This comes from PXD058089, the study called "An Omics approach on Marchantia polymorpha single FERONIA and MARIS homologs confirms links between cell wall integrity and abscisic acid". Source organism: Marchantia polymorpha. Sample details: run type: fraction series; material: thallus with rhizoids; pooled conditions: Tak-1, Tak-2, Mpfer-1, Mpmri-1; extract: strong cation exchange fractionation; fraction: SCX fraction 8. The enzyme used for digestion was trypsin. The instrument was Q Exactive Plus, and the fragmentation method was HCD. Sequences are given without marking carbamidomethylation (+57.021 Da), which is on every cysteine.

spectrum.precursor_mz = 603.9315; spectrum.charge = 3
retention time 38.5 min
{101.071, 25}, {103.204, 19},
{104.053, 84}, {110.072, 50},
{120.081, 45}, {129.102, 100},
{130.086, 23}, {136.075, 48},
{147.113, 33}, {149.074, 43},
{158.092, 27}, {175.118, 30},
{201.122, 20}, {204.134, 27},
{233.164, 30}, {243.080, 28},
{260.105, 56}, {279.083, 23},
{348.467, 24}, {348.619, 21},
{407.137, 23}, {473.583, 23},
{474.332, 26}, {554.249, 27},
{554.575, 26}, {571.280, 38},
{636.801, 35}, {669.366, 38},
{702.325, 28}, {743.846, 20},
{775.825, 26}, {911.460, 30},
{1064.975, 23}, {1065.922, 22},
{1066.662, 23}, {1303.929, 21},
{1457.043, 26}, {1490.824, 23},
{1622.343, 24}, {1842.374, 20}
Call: MQM[Oxidation]MMTEGGQHLSQGK
Estimated confidence: highly likely, 95%
Not ruled out: n/a
Modified residues: oxidation on M3
Molecular formula: C71H120N22O25S4
Theoretical neutral mass: 1808.7678 Da
Precursor error: +2.7 ppm
Order taken from the database: M1-Q2, T6-E7, G8-Q10, H11-Q14
Fragment annotation:
{101.071, 25} "imm Q", {103.204, 19} "?",
{104.053, 84} "imm M", {110.072, 50} "imm H",
{120.081, 45} "?", {129.102, 100} "y1-H2O",
{130.086, 23} "y1-NH3", {136.075, 48} "?",
{147.113, 33} "y1", {149.074, 43} "?",
{158.092, 27} "?", {175.118, 30} "?",
{201.122, 20} "?", {204.134, 27} "y2",
{233.164, 30} "?", {243.080, 28} "b2-NH3",
{260.105, 56} "b2", {279.083, 23} "?",
{348.467, 24} "?", {348.619, 21} "?",
{407.137, 23} "b3", {473.583, 23} "?",
{474.332, 26} "?", {554.249, 27} "?",
{554.575, 26} "?", {571.280, 38} "y11^2",
{636.801, 35} "y12^2", {669.366, 38} "y6",
{702.325, 28} "y13^2", {743.846, 20} "?",
{775.825, 26} "?", {911.460, 30} "y9",
{1064.975, 23} "?", {1065.922, 22} "?",
{1066.662, 23} "?", {1303.929, 21} "?",
{1457.043, 26} "?", {1490.824, 23} "?",
{1622.343, 24} "?", {1842.374, 20} "?"